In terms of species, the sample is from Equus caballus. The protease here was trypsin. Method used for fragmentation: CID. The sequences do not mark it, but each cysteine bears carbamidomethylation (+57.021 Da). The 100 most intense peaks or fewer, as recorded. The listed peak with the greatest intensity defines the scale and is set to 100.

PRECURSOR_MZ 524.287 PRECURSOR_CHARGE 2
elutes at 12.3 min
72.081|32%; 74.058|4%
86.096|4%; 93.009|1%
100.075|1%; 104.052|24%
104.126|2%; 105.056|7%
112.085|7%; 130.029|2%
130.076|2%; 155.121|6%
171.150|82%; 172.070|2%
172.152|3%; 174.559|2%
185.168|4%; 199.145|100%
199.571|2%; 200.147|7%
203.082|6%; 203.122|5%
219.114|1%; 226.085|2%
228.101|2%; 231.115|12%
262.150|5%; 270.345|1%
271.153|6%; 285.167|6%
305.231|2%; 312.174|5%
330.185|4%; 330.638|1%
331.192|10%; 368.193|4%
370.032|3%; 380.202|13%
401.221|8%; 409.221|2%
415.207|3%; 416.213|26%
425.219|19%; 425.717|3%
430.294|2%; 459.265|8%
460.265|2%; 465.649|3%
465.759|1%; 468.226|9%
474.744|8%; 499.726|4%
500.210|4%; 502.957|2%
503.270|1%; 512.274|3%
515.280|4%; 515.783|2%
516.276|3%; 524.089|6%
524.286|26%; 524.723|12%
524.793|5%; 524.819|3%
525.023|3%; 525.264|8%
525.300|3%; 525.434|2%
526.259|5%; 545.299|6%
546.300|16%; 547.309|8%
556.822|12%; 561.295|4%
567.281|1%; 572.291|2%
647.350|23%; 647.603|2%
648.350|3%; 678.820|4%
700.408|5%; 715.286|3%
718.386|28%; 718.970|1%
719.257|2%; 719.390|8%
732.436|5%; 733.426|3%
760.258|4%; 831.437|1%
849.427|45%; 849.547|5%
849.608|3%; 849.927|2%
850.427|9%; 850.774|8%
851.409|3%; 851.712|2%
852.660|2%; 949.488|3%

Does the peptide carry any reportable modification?
The answer is no.

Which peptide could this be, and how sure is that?
1. VVMATSGNLR [0.99]

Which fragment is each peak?
imm(V) at 72.081 | imm(L/I) at 86.096 | imm(M) at 104.052 | a2 at 171.150 | a2+i at 172.152 | b2 at 199.145 | b2+i at 200.147 | int VM-CO at 203.122 | int VM at 231.115 | b3-H2O at 312.174 | b3 at 330.185 | b4 at 401.221 | y8-H2O(2+) at 416.213 | y8(2+) at 425.219 | y8(2+)+i at 425.717 | y4 at 459.265 | y4+i at 460.265 | p-H2O(2+) at 515.280 | p-H2O(2+)+i at 515.783 | p(2+) at 524.286 | y5 at 546.300 | y6 at 647.350 | y6+i at 648.350 | y7 at 718.386 | y7+i at 719.390 | y8 at 849.427

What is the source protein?
Family with sequence similarity 209 member B (LOC100054838, F6TI23), residues 135 to 144.

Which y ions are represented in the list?
y4, y5, y6, y7 and y8.

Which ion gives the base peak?
That's b2 at m/z 199.145, in other words the first 2 residues (VV), charge 1+.

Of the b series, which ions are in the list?
b2, b3 and b4.